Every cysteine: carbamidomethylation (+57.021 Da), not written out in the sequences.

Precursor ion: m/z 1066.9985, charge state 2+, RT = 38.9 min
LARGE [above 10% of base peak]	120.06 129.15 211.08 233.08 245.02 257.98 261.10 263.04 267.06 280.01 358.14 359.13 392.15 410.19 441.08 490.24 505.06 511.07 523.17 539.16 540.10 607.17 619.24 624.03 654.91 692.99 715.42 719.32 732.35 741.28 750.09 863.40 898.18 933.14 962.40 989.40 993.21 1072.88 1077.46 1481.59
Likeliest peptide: IFFDEPCFDTELEMVLK
Reliability: 99%
Other candidates: none close
PTMs: only the fixed ones | Mass error: -1.0 ppm | Explained intensity: 54% | Backbone bonds with an ion: 10 of 16 | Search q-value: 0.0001 | Protein match: Rho GTPase activating protein at 16F, isoform E (RhoGAP16F, X2JCF3) | Protein positions: 282-298 | Species: Drosophila melanogaster
Assignments:
* 120.06 = immonium F
* 233.08 = a2
* 261.10 = b2
* 490.24 = y4
* 505.06 = b4-H2O
* 523.17 = b4
* 539.16 = y9++
* 619.24 = y5
* 692.99 = y11++
* 715.42 = y6-NH3
* 732.35 = y6
* 741.28 = y12++
* 863.40 = y14++
* 962.40 = y8
* 1077.46 = y9
* 1481.59 = y12

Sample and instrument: Species listed for the study: Drosophila melanogaster and Homo sapiens. Sample conditions: strain: S2. Protein digestion was performed with trypsin. The experiment used Orbitrap Fusion as its mass spectrometer. Fragments were measured at unit resolution, so match them within 0.5 m/z.